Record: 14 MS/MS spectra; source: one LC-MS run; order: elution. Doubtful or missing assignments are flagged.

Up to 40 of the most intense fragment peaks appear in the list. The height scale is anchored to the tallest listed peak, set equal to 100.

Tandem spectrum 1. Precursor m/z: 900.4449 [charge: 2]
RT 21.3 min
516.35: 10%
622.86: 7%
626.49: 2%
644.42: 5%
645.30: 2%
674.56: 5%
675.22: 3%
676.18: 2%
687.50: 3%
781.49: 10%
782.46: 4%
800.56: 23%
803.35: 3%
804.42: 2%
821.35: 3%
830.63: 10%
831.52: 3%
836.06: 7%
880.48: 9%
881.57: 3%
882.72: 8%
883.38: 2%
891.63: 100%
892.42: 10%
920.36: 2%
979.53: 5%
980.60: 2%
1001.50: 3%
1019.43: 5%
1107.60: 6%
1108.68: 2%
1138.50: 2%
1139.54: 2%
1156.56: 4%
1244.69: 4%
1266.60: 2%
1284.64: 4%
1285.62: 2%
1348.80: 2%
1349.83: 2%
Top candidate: EAPEEHQVVHQPFPR
Certainty: very strong
Competing matches: n/a
Modified residues: none
Theoretical neutral mass: 1798.8751 Da
Precursor mass error: +0.1 ppm
Matched intensity: 83%
Marked peaks: y4 = 516.35, y5 = 644.42, y6 = 781.49, y7 = 880.48, y8 = 979.53, y9 = 1107.60, y10 = 1244.69, y10++ = 622.86, y11++ = 687.50, y13++ = 800.56, y14++ = 836.06, b7 = 821.35, b8 = 920.36, b9 = 1019.43, b10 = 1156.56, b11 = 1284.64, b6-H2O = 675.22, b7-H2O = 803.35, b9-H2O = 1001.50, b10-H2O = 1138.50, b11-H2O = 1266.60, parent-H2O++ = 891.63, y5 isotope = 645.30, b6-H2O isotope = 676.18, y6 isotope = 782.46, y7 isotope = 881.57, y8 isotope = 980.60, y9 isotope = 1108.68, b11 isotope = 1285.62

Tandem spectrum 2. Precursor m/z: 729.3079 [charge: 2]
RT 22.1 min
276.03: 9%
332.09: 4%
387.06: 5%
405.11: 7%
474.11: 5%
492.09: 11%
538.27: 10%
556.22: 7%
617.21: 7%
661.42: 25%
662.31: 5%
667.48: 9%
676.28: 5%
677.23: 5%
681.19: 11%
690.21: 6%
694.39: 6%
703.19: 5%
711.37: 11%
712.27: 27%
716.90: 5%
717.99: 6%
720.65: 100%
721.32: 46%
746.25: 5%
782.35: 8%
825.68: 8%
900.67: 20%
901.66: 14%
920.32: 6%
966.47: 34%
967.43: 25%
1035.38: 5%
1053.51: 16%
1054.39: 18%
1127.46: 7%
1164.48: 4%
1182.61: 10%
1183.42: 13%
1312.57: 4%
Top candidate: C[+71.0371]TESPSDEDYIK
Certainty: strong
Competing matches: n/a
Marked peaks: y4 = 538.27, y5 = 667.48, y6 = 782.35, y8 = 966.47, y9 = 1053.51, y10 = 1182.61, b2 = 276.03, b3 = 405.11, b4 = 492.09, b6 = 676.28, b8 = 920.32, b9 = 1035.38, y10-H2O = 1164.48, b3-H2O = 387.06, b4-H2O = 474.11, parent-H2O++ = 720.65, y8 isotope = 967.43

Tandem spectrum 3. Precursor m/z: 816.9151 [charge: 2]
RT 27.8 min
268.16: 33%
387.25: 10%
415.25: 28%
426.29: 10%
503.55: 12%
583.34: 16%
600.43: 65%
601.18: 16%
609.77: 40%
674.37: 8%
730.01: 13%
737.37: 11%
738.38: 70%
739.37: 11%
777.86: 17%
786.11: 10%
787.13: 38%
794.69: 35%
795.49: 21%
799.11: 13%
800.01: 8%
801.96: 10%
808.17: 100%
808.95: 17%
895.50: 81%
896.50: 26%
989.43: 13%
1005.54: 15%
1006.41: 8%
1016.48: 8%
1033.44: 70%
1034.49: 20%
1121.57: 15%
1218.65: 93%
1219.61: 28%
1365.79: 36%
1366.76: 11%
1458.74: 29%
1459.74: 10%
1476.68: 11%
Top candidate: (pyro)-QRFPPETGHPSLQR
Certainty: very strong
Competing matches: n/a
Modified residues: cyclisation to pyroglutamate on the N-terminus
Theoretical neutral mass: 1631.8168 Da
Precursor mass error: -0.7 ppm
Matched intensity: 81%
Marked peaks: y5 = 600.43, y6 = 737.37, y7 = 794.69, y8 = 895.50, y10 = 1121.57, y11 = 1218.65, y12 = 1365.79, b2 = 268.16, b3 = 415.25, b6 = 738.38, b8 = 896.50, b9 = 1033.44, b13 = 1458.74, b13++ = 730.01, y5-NH3 = 583.34, y12-H2O++ = 674.37, b9-NH3 = 1016.48, a3 = 387.25, a9 = 1005.54, y11++ or b11++ = 609.77, parent-H2O++ = 808.17, b6 isotope = 739.37, b9 isotope = 1034.49, y11 isotope = 1219.61, y12 isotope = 1366.76, b13 isotope = 1459.74

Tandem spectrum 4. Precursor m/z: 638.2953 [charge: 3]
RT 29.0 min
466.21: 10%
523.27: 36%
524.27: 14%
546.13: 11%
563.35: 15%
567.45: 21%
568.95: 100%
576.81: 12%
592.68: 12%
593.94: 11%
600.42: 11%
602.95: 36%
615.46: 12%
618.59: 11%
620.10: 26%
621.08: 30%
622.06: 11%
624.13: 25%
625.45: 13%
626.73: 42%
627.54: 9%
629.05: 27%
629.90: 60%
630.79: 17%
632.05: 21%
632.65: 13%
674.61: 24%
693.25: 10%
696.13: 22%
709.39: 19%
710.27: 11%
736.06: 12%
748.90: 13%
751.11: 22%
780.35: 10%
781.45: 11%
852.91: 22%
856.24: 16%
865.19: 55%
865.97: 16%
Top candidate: ALDLDSSC[+71.0371]KEAADGYQR
Certainty: strong
Competing matches: n/a
Marked peaks: y3 = 466.21, y4 = 523.27, y6 = 709.39, y7 = 780.35, y12++ = 693.25, y13++ = 751.11, y15++ = 865.19, b10++ = 567.45, b11++ = 602.95, b13++ = 696.13, y4 isotope = 524.27, y6 isotope = 710.27

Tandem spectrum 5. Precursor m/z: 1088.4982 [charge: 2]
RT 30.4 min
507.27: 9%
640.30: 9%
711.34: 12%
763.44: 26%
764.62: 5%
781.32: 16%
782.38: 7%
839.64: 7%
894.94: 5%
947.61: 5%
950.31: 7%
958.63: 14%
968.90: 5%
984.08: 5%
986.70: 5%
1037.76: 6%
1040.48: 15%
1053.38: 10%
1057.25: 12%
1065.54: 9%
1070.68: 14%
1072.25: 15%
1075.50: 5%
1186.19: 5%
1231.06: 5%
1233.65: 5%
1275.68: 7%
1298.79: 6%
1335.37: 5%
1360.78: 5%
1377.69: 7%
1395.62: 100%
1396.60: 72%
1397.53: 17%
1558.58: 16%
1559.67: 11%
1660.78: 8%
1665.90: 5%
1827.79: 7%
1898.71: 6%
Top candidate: FIQQTYPSGGEEQAQYC[+71.0371]R
Certainty: strong
Competing matches: n/a
Marked peaks: y4 = 640.30, y5 = 711.34, y6 = 839.64, y11 = 1298.79, y12 = 1395.62, y13 = 1558.58, y16++ = 958.63, b6 = 781.32, b16 = 1827.79, y7-H2O = 950.31, y12-H2O = 1377.69, y16-NH3 = 1898.71, b6-H2O = 763.44, b8-H2O = 947.61, b6-H2O isotope = 764.62, b6 isotope = 782.38, y12 isotope = 1396.60, y13 isotope = 1559.67

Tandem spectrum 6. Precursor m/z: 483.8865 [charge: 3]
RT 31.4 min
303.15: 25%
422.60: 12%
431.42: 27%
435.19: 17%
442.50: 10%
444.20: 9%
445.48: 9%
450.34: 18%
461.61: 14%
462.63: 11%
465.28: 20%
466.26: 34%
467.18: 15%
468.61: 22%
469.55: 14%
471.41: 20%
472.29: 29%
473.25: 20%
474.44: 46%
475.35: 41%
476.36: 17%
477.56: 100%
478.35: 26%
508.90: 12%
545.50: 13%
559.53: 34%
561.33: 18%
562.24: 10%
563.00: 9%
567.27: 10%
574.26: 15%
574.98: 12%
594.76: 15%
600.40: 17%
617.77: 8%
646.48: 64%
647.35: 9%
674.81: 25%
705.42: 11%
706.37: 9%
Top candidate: TGC[+71.0371]TFPEKPDFH
Certainty: strong
Competing matches: n/a
Marked peaks: y2 = 303.15, y7++ = 435.19, y8++ = 508.90, y9++ = 559.53, y10++ = 646.48, y11++ = 674.81, b10++ = 574.26

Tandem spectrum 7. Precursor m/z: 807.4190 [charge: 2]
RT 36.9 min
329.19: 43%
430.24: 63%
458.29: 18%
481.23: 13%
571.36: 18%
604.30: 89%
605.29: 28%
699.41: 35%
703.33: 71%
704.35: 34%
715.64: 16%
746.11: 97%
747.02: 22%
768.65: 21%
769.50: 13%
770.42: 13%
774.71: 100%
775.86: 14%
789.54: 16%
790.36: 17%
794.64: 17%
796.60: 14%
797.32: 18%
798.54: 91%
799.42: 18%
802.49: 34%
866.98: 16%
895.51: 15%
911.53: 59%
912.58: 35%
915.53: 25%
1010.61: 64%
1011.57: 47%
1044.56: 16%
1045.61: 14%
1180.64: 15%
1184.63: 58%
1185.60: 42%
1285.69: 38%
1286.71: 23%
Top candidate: ALQEGAEIVVC[+71.0371]TPGR
Certainty: strong
Competing matches: n/a
Marked peaks: y3 = 329.19, y4 = 430.24, y5 = 604.30, y6 = 703.33, y7 = 802.49, y8 = 915.53, y8++ = 458.29, y9 = 1044.56, y13++ = 715.64, b7 = 699.41, b9 = 911.53, b10 = 1010.61, b11 = 1184.63, b12 = 1285.69, b5-H2O = 481.23, parent-H2O++ = 798.54, y5 isotope = 605.29, y6 isotope = 704.35, b9 isotope = 912.58, b10 isotope = 1011.57, b11 isotope = 1185.60, b12 isotope = 1286.71

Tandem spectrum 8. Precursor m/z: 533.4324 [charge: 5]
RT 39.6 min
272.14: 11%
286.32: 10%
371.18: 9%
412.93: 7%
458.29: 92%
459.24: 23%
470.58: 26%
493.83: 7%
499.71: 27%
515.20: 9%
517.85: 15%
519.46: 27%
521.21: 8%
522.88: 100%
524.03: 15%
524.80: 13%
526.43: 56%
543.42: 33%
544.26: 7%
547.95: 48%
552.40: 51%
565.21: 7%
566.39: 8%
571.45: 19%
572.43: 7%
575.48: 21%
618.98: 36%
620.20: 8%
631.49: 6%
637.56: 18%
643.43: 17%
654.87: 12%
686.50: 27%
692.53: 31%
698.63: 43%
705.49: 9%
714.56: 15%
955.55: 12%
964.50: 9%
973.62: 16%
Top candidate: TNSGDQDDKYDSTSDDSNFLSVPR
Certainty: strong
Competing matches: n/a
Modified residues: none
Theoretical neutral mass: 2662.1267 Da
Precursor mass error: -0.4 ppm
Matched intensity: 33%
Marked peaks: y2 = 272.14, y3 = 371.18, y4 = 458.29, y5 = 571.45, y5++ = 286.32, y9++ = 517.85, y10++ = 575.48, y11++ = 618.98, b13++ = 714.56, b12-H2O++ = 654.87, b13-H2O++ = 705.49, b18-H2O++ or y17-H2O++ = 964.50, y17++ or b18++ = 973.62, y4 isotope = 459.24, y5 isotope = 572.43

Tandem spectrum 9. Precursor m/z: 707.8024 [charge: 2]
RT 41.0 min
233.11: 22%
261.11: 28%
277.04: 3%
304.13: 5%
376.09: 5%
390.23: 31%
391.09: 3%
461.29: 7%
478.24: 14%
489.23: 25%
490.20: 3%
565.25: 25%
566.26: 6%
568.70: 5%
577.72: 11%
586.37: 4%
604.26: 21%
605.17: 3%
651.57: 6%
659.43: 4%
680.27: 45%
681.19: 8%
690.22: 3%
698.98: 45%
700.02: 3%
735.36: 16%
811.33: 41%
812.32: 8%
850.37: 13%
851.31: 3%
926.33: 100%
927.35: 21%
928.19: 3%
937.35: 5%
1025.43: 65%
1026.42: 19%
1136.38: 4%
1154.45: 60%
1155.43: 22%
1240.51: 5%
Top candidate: LFEVDMDSC[+71.0371]ER
Certainty: strong
Competing matches: n/a
Marked peaks: y2 = 304.13, y3 = 478.24, y4 = 565.25, y5 = 680.27, y6 = 811.33, y7 = 926.33, y8 = 1025.43, y9 = 1154.45, y9++ = 577.72, b2 = 261.11, b3 = 390.23, b4 = 489.23, b5 = 604.26, b6 = 735.36, b7 = 850.37, b8 = 937.35, b10 = 1240.51, y9-H2O = 1136.38, y9-H2O++ = 568.70, b5-H2O = 586.37, a2 = 233.11, parent-H2O++ = 698.98, b3 isotope = 391.09, b4 isotope = 490.20, y4 isotope = 566.26, b5 isotope = 605.17, y5 isotope = 681.19, y6 isotope = 812.32, b7 isotope = 851.31, y7 isotope = 927.35, y8 isotope = 1026.42, y9 isotope = 1155.43

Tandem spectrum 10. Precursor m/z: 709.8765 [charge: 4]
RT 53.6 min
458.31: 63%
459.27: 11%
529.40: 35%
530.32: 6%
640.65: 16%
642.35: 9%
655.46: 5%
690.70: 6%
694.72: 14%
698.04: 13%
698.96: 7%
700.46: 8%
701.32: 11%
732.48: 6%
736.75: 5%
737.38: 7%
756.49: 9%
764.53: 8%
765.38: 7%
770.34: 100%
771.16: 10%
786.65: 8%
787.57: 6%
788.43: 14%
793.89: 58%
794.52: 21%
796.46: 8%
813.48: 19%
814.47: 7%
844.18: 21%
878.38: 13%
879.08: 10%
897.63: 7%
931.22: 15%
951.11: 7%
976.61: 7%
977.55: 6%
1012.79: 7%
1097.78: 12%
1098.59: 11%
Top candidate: SKDIEVLEGKPIYVDC[+71.0371]YGNLAPLTK
Certainty: strong
Competing matches: n/a
Marked peaks: y4 = 458.31, y5 = 529.40, y6 = 642.35, y7 = 756.49, y8 = 813.48, y9 = 976.61, y13++ = 764.53, b13++ = 737.38, b14++ = 786.65, b15++ = 844.18, b16++ = 931.22, b17++ = 1012.79, b18+++ = 694.72, b20+++ = 770.34, b21+++ = 793.89, y8-NH3 = 796.46, y4 isotope = 459.27, y5 isotope = 530.32, y8 isotope = 814.47, y9 isotope = 977.55

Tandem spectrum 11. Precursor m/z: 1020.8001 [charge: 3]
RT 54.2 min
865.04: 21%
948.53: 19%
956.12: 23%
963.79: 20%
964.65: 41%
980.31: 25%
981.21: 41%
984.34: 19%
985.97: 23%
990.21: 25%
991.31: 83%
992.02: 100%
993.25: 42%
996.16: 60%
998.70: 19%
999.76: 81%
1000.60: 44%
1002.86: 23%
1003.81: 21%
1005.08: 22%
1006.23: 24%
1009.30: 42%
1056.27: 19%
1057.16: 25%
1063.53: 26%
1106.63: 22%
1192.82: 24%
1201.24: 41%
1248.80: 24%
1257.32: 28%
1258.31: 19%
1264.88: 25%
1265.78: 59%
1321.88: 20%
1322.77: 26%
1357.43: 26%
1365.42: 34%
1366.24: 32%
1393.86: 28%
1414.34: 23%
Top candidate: SM[+15.9949]LSLESTTLAAQHC[+71.0371]C[+71.0371]YGDNM[+15.9949]QLITR
Certainty: strong
Competing matches: n/a
Marked peaks: y9 = 1063.53, y15++ = 956.12, y16++ = 991.31, y20++ = 1192.82, y21++ = 1257.32, y23++ = 1357.43, b17++ = 999.76, b9-H2O = 948.53

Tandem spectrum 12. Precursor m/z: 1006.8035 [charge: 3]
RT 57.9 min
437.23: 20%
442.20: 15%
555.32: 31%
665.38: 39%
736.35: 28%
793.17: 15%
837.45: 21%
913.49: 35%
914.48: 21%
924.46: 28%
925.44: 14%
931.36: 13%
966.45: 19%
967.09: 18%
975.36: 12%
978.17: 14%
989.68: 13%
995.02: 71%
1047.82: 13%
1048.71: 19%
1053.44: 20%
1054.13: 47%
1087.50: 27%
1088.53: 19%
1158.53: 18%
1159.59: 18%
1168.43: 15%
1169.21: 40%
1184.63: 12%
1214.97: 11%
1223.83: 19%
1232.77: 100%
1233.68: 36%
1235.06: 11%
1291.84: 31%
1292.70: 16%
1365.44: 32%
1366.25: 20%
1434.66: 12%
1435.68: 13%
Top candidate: VINDLPSC[+71.0371]PC[+71.0371]SYPTEVAYSTADIFDR
Certainty: strong
Competing matches: n/a
Marked peaks: y3 = 437.23, y5 = 665.38, y6 = 736.35, y7 = 837.45, y8 = 924.46, y9 = 1087.50, y10 = 1158.53, y14++ = 793.17, y18++ = 1053.44, y21++ = 1232.77, b4 = 442.20, b5 = 555.32, b8 = 913.49, b10 = 1184.63, b12 = 1434.66, b16++ = 931.36, b17++ = 966.45, b18++ = 1047.82, b22++ = 1235.06, b23++ = 1291.84, b24++ = 1365.44, b8 isotope = 914.48, y8 isotope = 925.44, y9 isotope = 1088.53, b12 isotope = 1435.68

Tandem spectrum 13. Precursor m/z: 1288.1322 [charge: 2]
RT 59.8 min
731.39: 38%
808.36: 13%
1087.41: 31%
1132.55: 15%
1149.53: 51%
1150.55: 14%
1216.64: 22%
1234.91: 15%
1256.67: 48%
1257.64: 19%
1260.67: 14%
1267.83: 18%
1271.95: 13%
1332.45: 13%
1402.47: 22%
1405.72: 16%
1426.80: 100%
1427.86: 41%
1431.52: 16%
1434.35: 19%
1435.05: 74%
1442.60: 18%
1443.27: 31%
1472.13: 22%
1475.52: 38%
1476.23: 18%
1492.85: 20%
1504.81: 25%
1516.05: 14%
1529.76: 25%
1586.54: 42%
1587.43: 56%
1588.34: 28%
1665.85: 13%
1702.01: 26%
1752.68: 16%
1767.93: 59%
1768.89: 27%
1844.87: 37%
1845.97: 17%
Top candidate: VYC[+71.0371]ENQPMLPIGLSDIPGEAMVK
Certainty: weak
Competing matches: n/a
Marked peaks: y7 = 731.39, y12 = 1216.64, y14 = 1426.80, y17 = 1767.93, b6 = 808.36, b9 = 1149.53, b13 = 1529.76, b16 = 1844.87, b9-NH3 = 1132.55, b9 isotope = 1150.55, y14 isotope = 1427.86, y17 isotope = 1768.89, b16 isotope = 1845.97

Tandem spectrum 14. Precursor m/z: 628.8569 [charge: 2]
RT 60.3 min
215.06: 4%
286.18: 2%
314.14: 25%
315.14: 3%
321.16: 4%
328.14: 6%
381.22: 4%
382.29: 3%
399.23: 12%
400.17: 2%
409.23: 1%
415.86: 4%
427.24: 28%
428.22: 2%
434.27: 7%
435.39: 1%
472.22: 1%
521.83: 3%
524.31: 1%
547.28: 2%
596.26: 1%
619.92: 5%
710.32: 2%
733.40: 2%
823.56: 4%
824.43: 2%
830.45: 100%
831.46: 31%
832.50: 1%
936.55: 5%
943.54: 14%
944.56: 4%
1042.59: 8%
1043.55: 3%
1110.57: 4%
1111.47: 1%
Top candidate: VDVLPWIIC[+71.0371]K
Certainty: strong
Competing matches: n/a
Marked peaks: y2 = 321.16, y3 = 434.27, y4 = 547.28, y6 = 830.45, y6++ = 415.86, y7 = 943.54, y8 = 1042.59, y8++ = 521.83, b2 = 215.06, b3 = 314.14, b4 = 427.24, b5 = 524.31, b7 = 823.56, b8 = 936.55, b9 = 1110.57, b4-H2O = 409.23, a3 = 286.18, a4 = 399.23, parent-H2O++ = 619.92, b4 isotope = 428.22, y3 isotope = 435.39, b7 isotope = 824.43, y6 isotope = 831.46, y7 isotope = 944.56, y8 isotope = 1043.55, b9 isotope = 1111.47

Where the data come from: Sample source (organism): Mus musculus. Purity check of recombinant His-tagged mouse ISM1 (isthmin 1) protein by LC-MS, counting spectra and unique peptides. A single run of the purified protein. Experimental condition: material: purified recombinant protein (ISM1-His); genotype: recombinant His-tagged Ism1; method: LC-MS, 6220 time-of-flight. Peptides were generated by digestion with trypsin. The spectra were recorded with CID fragmentation. MS2 resolution: low (0.5 m/z tolerance).